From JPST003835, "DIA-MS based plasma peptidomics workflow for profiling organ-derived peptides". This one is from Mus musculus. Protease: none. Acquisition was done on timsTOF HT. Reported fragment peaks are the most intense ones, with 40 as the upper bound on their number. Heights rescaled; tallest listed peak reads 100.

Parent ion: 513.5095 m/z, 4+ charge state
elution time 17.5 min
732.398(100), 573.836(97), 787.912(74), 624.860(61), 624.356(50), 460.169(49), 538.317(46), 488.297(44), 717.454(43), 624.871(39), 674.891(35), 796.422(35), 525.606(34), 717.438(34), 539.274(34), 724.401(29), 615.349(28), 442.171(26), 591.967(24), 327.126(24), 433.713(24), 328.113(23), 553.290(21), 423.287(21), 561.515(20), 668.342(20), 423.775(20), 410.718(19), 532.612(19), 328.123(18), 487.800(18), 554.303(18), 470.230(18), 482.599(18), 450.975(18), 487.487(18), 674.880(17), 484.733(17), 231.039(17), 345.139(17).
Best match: DQDTQDTTATEKGLRMLK (0.90)
Modifications: none
Molecular formula: C83H143N25O33S
Precursor mass error: +4.3 ppm
Intensity explained: 49%
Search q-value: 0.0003
Protein: Neurocan core protein (Ncan, P55066)
Taxon: Mus musculus
Ion assignments: 732.398 = y13²⁺ | 573.836 = y10²⁺ | 787.912 = y14-NH3²⁺ | 624.860 = y11²⁺ M+1 | 624.356 = y11²⁺ | 460.169 = b4 | 538.317 = y9²⁺ | 796.422 = y14²⁺ | 717.438 = y6 | 615.349 = y11-H2O²⁺ | 487.800 = y8²⁺ | 674.880 = y12²⁺ | 345.139 = QDT internal